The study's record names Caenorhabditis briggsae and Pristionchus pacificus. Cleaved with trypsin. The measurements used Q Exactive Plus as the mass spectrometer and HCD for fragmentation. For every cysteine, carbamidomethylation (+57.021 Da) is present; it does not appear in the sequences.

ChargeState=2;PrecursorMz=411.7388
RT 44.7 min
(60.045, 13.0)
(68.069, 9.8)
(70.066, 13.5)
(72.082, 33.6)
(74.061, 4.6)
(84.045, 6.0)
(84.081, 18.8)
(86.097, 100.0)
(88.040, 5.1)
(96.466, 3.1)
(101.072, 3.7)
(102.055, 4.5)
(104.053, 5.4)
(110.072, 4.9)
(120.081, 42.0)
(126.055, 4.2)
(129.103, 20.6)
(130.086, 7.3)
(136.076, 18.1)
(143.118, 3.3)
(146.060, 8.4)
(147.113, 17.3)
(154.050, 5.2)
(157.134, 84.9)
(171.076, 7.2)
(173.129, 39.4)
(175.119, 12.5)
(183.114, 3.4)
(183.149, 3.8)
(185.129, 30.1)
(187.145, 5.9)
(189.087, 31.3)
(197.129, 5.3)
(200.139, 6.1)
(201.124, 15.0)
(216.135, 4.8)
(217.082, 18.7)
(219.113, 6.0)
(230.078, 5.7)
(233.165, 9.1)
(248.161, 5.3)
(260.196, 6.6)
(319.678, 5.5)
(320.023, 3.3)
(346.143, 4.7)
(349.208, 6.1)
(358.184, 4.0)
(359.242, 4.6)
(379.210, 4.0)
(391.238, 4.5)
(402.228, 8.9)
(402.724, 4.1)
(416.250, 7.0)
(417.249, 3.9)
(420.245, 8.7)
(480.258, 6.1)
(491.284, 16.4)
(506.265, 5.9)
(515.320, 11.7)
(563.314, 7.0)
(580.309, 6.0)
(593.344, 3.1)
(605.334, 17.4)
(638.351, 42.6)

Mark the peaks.
147.113 y1 +K | 248.161 y2 +T | 349.208 y3 +T | 420.245 y4 +A | 491.284 y5 +A | 638.351 y6 +F | 319.678 y6(2+) | 185.129 b2 +AL | 129.103 y1-H2O | 130.086 y1-NH3 | 157.134 a2 | 219.113 int(FA) | 74.061 imm. T | 84.081 imm. K-NH3 | 86.097 imm. L/I | 120.081 imm. F

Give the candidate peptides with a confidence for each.
ALFAATTK (prob. 0.99)